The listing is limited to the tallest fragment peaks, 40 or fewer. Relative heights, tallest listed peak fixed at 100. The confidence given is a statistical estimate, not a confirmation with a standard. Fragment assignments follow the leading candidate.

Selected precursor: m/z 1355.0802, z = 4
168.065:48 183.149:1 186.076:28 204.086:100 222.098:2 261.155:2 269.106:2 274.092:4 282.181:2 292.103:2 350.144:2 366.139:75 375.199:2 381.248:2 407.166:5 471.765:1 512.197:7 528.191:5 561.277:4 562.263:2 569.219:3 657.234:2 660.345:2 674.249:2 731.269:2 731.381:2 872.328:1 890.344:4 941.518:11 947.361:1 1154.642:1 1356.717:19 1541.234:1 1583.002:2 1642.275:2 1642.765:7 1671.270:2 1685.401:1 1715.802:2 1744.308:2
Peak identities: no assignments
Possible identities: no peptide assigned

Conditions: Digestion of the proteins employed trypsin. Fragmentation = HCD.